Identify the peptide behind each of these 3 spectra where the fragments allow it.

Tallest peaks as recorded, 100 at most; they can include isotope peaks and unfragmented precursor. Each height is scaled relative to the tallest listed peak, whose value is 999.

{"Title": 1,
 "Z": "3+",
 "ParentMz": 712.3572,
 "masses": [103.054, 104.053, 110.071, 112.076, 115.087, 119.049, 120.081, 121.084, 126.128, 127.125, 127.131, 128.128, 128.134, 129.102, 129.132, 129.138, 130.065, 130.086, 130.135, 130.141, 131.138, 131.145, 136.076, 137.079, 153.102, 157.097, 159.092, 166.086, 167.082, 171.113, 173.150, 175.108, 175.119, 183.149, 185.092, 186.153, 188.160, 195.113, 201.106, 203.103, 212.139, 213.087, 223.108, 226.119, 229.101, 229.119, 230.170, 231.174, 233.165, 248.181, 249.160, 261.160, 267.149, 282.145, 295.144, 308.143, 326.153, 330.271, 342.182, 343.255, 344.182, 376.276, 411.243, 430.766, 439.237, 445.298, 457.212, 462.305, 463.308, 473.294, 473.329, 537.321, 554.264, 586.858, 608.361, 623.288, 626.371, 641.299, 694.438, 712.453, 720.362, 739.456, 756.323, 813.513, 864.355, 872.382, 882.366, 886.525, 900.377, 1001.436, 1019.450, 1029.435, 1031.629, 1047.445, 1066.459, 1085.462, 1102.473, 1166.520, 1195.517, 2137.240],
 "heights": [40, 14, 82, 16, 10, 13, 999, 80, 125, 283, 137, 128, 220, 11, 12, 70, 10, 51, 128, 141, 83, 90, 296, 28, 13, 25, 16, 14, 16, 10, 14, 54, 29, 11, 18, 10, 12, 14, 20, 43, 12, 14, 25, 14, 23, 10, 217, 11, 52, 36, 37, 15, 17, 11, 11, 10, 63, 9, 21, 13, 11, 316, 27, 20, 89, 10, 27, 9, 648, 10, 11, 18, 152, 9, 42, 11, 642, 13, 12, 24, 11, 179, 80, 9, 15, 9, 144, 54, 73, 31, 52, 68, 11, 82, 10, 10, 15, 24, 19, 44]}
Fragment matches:
376.28 → y1 +K(+229.16)
463.31 → y2 +S
626.37 → y3 +Y
739.46 → y4 +L
886.53 → y5 +F
203.10 → b2 +TT
1102.47 → b11
445.30 → y2-H2O
608.36 → y3-H2O
185.09 → b2-H2O
282.15 → b3-H2O
175.11 → a2
195.11 → int. PP
201.11 → int. PM-CO
229.10 → int. PM
229.12 → int. LD
233.17 → int. FL-CO
261.16 → int. FL
267.15 → int. FF-CO
295.14 → int. FF
326.15 → int. PPM
342.18 → int. PML
439.24 → int. PPML
457.21 → int. PMLD
554.26 → int. PPMLD
641.30 → int. PPMLDS
104.05 → imm M
120.08 → imm F
136.08 → imm Y
230.17 → cleaved tag
126.13 → reporter
127.13 → reporter
127.13 → reporter
128.13 → reporter
128.13 → reporter
129.13 → reporter
129.14 → reporter
130.14 → reporter
130.14 → reporter
131.14 → reporter
131.15 → reporter
121.08 → imm F M+1
137.08 → imm Y M+1
231.17 → cleaved tag M+1
Candidates:
1. TTPPMLDSDGSFFLYSK(+229.16): 90%
Mods: a TMT 6/10/11-plex tag on K17 | Elemental formula: C95[13C]4H148N19[15N]O30S | Neutral mass: 2134.050 Da | Order taken from the database: P3-S11

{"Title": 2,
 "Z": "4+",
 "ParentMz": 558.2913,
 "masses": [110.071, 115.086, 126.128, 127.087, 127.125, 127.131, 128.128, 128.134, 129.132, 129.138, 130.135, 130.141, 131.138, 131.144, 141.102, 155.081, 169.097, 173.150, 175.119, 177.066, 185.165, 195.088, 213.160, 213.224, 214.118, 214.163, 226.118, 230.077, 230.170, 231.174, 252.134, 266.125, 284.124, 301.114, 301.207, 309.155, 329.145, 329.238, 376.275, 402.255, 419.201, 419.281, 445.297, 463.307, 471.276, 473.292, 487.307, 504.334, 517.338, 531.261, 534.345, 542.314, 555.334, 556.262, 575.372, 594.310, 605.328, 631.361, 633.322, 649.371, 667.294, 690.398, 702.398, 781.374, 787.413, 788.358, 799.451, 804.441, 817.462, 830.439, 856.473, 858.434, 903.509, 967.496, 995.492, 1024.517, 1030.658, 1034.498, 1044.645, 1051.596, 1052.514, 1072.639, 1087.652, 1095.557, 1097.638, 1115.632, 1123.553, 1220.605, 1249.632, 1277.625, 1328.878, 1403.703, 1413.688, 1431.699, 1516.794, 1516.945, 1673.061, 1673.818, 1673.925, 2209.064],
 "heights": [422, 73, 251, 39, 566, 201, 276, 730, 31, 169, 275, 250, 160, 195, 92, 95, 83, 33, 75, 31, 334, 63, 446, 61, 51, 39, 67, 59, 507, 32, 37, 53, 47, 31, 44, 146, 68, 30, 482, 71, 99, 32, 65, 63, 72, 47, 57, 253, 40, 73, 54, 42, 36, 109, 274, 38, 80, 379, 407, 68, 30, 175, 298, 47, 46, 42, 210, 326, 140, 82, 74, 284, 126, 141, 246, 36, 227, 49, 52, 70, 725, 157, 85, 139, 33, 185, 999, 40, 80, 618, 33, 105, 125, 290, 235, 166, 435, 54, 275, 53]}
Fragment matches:
376.28 → y1 +K(+229.16)
463.31 → y2 +S
534.35 → y3 +A
631.36 → y4 +D(-18.01)
702.40 → y5 +A
799.45 → y6 +P
856.47 → y7 +G
301.21 → b1 +(+229.16)-A
402.26 → b2 +T
633.32 → b4 +C(+57.02)A
858.43 → b6 +PQ
995.49 → b7 +H
1052.51 → b8 +G
1123.55 → b9 +A
1220.61 → b10 +P
1277.63 → b11 +G
1431.70 → b13 +PG
445.30 → y2-H2O
1034.50 → b8-H2O
1413.69 → b13-H2O
605.33 → a4
830.44 → a6
967.50 → a7
1024.52 → a8
1095.56 → a9
1249.63 → a11
1403.70 → a13
127.09 → int. PG-CO
141.10 → int. AP-CO
155.08 → int. PG
169.10 → int. AP
195.09 → int. HG
226.12 → int. PQ
252.13 → int. PGP
266.13 → int. QH
309.16 → int. PGPG
110.07 → imm H
230.17 → cleaved tag
126.13 → reporter
127.13 → reporter
127.13 → reporter
128.13 → reporter
128.13 → reporter
129.13 → reporter
129.14 → reporter
130.14 → reporter
130.14 → reporter
131.14 → reporter
131.14 → reporter
231.17 → cleaved tag M+1
Candidates:
1. (+229.16)-ATC(+57.02)APQHGAPGPGPAD(-18.01)ASK(+229.16): 85%
Mods: a TMT 6/10/11-plex tag on the N-terminus, carbamidomethylation on C3, dehydration on D16 and a TMT 6/10/11-plex tag on K19 | Elemental formula: C90[13C]8H154N26[15N]2O29S | Neutral mass: 2229.136 Da | Order taken from the database: C3-A4, P5-Q6

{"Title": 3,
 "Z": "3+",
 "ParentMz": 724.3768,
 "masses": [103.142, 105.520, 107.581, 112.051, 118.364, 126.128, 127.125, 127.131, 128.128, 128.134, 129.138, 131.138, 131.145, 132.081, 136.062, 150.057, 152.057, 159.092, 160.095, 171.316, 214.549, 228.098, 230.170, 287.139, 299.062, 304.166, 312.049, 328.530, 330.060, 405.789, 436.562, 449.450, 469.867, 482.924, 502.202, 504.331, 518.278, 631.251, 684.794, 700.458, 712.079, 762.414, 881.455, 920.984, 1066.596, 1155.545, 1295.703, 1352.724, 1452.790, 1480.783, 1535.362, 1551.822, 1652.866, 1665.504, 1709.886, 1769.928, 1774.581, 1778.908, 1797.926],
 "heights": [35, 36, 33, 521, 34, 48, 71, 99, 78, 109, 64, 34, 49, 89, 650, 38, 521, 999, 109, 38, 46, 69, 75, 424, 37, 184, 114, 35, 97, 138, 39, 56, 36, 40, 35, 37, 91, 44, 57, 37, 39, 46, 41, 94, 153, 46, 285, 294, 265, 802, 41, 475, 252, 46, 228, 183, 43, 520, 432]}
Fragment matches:
304.17 → y2 +WV
1066.60 → b8
1295.70 → b10 +TQ
1352.72 → b11 +G
1480.78 → b12 +Q
1551.82 → b13 +A
1652.87 → b14 +T
1709.89 → b15 +G
1778.91 → b16-H2O
1452.79 → a12
159.09 → imm W
230.17 → cleaved tag
126.13 → reporter
127.13 → reporter
127.13 → reporter
128.13 → reporter
128.13 → reporter
129.14 → reporter
131.14 → reporter
131.15 → reporter
160.10 → imm W M+1
Candidates:
1. (+229.16)-GQNRPGVQTQGQATGSAWV: 80%
Neutral mass: 2170.109 Da

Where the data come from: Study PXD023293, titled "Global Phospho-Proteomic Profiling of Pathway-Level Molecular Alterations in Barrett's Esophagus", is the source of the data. The material is from Homo sapiens. Protein digestion was performed with trypsin. Acquired on Q Exactive HF-X. Charge deconvolution was applied to those fragments whose charge was readable.